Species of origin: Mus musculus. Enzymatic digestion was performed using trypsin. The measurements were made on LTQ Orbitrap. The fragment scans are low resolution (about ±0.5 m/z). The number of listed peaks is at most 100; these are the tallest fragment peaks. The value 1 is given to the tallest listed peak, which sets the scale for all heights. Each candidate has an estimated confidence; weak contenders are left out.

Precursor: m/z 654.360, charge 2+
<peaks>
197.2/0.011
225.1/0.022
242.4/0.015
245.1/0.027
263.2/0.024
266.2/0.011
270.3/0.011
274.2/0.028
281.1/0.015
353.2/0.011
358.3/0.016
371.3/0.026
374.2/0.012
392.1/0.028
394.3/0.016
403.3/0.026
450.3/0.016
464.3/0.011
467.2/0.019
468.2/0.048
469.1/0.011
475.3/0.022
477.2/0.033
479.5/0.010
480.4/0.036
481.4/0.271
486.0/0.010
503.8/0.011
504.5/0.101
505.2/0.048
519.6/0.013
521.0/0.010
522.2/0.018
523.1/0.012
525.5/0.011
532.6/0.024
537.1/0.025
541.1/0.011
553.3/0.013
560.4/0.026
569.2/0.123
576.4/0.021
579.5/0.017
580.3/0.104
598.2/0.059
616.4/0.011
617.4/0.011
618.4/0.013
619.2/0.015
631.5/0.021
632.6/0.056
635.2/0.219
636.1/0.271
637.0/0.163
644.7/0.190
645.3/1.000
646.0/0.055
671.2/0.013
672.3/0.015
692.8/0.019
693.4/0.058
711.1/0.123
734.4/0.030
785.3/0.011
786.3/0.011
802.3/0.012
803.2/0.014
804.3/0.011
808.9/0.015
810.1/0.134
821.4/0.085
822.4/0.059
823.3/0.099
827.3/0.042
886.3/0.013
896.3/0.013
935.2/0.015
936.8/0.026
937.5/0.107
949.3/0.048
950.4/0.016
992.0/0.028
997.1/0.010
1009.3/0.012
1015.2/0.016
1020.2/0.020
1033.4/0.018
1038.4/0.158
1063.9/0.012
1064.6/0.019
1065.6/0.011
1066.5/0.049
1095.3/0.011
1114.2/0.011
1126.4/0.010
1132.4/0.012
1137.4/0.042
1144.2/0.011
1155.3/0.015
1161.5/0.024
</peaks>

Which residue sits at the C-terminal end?
Lysine [K].

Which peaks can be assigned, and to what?
y4	481.4
y5	580.3
y6	693.4
y8	937.5
y9	1066.5
b7	827.3
y2-18	263.2
b2-17	225.1
b4-18	468.2
b5-17	598.2
p-18^2	645.3

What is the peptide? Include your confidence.
QLEDELVSLQK(+6.02) (very strong, 99%)

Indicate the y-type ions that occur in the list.
y4, y5, y6, y8 and y9.

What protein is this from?
Tropomyosin alpha-1 chain (Tpm1, P58771), residues 38 to 48.

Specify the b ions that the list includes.
b7.

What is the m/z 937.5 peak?
The annotation at m/z 937.5 is y8, which stands for the last 8 residues (DELVSLQK), charge 1+.